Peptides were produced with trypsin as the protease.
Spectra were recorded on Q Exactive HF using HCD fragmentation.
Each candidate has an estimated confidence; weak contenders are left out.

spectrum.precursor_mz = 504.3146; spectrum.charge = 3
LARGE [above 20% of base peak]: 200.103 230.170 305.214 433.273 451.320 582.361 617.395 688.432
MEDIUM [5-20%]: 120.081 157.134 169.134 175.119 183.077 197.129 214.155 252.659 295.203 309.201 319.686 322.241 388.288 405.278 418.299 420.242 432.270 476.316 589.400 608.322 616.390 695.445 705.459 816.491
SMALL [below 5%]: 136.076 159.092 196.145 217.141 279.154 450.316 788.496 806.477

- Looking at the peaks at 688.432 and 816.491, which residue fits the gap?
  The gap is 128.059, which matches glutamine (Q), residue mass 128.059.

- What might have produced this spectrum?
  [TMTpro]-QAIAQLMK[TMTpro]
Match confidence: 99%

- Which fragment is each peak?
  451.320: y1, 582.361: y2, 695.445: y3, 433.273: b1, 617.395: b3, 688.432: b4, 816.491: b5, 806.477: y4-NH3, 405.278: a1, 476.316: a2, 589.400: a3, 788.496: a5, 200.103: internal-AQ, 305.214: intact tag

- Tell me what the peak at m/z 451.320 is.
  Identity of m/z 451.320: y1 - the last residue (K), charge 1+.

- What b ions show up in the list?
  b1, b3, b4 and b5.